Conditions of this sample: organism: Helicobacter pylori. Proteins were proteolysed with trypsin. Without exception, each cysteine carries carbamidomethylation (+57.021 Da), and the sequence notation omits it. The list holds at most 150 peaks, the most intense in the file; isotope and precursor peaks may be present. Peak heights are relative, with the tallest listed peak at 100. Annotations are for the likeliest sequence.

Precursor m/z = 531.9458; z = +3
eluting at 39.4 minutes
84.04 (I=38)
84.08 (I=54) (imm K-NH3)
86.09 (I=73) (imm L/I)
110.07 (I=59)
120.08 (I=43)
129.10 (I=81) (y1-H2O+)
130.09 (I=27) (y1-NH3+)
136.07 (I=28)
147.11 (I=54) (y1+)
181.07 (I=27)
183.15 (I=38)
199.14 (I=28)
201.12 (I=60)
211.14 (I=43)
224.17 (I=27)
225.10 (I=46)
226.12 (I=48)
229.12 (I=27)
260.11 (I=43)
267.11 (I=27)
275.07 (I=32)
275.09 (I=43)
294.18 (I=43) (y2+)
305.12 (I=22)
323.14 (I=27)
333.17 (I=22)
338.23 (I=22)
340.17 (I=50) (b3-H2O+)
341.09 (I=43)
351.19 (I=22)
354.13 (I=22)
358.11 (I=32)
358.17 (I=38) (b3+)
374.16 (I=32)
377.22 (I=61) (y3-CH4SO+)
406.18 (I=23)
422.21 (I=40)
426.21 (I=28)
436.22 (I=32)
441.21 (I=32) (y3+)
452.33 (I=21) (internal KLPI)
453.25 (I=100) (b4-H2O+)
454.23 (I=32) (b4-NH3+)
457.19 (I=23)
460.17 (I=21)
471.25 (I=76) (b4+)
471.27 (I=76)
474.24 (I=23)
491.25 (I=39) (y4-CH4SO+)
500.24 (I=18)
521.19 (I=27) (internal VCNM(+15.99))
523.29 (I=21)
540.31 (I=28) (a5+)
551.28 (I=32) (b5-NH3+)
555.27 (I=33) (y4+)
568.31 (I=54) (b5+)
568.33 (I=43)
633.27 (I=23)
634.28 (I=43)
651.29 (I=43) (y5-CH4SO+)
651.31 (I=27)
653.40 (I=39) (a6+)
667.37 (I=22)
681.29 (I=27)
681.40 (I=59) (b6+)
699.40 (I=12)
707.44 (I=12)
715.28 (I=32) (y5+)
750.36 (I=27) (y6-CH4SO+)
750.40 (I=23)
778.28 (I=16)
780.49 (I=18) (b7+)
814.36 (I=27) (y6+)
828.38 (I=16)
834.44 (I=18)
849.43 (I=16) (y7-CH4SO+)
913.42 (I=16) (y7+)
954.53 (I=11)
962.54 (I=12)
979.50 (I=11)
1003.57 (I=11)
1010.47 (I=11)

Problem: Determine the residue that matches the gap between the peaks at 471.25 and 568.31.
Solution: Taking the difference yields 97.06, in agreement with proline (P), residue mass 97.05.

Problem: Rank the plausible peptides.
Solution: DNKLPIVVCNM(+15.99)FK, 99%

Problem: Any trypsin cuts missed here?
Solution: The sequence shows 1: after K3.